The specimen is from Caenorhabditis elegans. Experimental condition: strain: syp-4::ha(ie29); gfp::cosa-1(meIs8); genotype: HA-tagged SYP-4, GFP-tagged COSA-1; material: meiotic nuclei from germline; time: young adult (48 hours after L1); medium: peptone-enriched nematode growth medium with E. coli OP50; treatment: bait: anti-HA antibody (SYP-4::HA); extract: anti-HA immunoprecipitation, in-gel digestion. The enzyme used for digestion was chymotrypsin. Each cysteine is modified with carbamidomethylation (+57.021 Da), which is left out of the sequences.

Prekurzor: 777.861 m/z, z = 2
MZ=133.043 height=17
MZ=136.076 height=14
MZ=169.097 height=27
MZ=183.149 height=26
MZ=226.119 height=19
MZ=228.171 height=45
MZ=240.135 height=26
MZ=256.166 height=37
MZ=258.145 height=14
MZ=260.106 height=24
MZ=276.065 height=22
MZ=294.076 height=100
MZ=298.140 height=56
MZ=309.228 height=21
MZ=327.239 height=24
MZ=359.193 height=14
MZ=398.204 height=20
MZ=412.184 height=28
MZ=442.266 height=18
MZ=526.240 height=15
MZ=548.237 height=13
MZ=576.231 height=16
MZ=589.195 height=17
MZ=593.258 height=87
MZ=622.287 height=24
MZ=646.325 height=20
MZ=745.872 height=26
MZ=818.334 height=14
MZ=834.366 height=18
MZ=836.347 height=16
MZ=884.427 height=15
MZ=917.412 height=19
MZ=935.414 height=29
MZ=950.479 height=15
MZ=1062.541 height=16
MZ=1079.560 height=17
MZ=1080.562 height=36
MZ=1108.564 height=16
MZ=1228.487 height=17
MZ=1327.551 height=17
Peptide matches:
  VKVDCTTEKTVCD	90%
Mods: only the fixed ones
Calculated mass: 1553.7065 Da
Bond coverage: 5 of 12
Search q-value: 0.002
From protein: Protein disulfide-isomerase (pdi-3, G5ED07)
Protein positions: 76-88
Measured neutral mass: 1553.707 Da
Peak identities:
| m/z | ion |
|---|---|
| 294.076 | y2 |
| 228.171 | b2 |
| 935.414 | y8-H2O |
| 622.287 | y5 |
| 327.239 | b3 |
| 276.065 | y2-H2O |
| 309.228 | b3-H2O |
| 442.266 | b4 |
| 834.366 | y7-H2O |
| 133.043 | immonium C(cam) |
| 1228.487 | y10 |
| 1327.551 | y11 |
| 359.193 | int(TEK) |